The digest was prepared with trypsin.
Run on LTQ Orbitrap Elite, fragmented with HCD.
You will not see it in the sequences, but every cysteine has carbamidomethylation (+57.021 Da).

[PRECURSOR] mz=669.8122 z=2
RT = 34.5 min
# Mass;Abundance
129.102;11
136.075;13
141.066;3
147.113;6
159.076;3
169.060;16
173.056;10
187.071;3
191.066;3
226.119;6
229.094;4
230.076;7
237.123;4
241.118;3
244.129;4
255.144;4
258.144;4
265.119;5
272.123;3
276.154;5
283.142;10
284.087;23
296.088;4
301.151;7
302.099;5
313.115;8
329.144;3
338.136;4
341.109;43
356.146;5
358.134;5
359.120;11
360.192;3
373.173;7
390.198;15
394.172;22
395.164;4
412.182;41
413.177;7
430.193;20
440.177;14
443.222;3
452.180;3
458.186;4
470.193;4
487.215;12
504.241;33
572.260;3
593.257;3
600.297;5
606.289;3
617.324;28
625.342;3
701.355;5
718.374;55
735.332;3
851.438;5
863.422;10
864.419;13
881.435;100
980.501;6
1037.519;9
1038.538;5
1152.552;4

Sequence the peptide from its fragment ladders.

Precursor at m/z 669.8122 and 2+, hence neutral mass 1337.610 Da.

From the C-terminus, the y series, with water plus one proton (19.018) as its origin:
y1 147.113: +128.095 = K
y2 276.154: +129.041 = E
y3 390.198: +114.044 = N
y4 504.241: +114.043 = N
y5 617.324: +113.083 = L/I
y6 718.374: +101.050 = T
y7 881.435: +163.061 = Y
y8 980.501: +99.066 = V
y9 1037.519: +57.018 = G
y10 1152.552: +115.033 = D
Taking the last y ion from MH+ leaves 186.07 = a mass that would fit W, or A + D, or E + G

In the b series, reading runs from the N-terminus and begins at a proton (1.007):
b? 187.071: +186.064 = a mass that would fit W, or A + D, or E + G
b? 302.099: +115.028 = D
b? 359.120: +57.021 = G
b? 458.186: +99.066 = V

The steps fix (186.064 Da)DGVYTLNNEK, where a mass stands for residues that they leave open. L = Leu or Ile.

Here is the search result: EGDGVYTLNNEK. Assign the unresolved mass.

The gap of 186.064 is EG, calculated 186.064.
Whole peptide: calculated 1337.610 Da, measured 1337.610.

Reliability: 0.99
Interpreted peaks: 147.11 -> y1 | 276.15 -> y2 | 390.20 -> y3 | 504.24 -> y4 | 617.32 -> y5 | 718.37 -> y6 | 881.44 -> y7 | 980.50 -> y8 | 1037.52 -> y9 | 1152.55 -> y10 | 187.07 -> b2 | 302.10 -> b3 | 359.12 -> b4 | 458.19 -> b5 | 129.10 -> y1-H2O | 258.14 -> y2-H2O | 373.17 -> y3-NH3 | 487.22 -> y4-NH3 | 600.30 -> y5-NH3 | 863.42 -> y7-H2O | 169.06 -> b2-H2O | 284.09 -> b3-H2O | 341.11 -> b4-H2O | 440.18 -> b5-H2O | 159.08 -> a2 | 430.19 -> a5 | 173.06 -> int. GD | 229.09 -> int. NN | 230.08 -> int. GDG | 237.12 -> int. YT-CO | 265.12 -> int. YT | 272.12 -> int. DGV | 329.14 -> int. GDGV | 358.13 -> int. NNE | 443.22 -> int. TLNN | 136.08 -> imm Y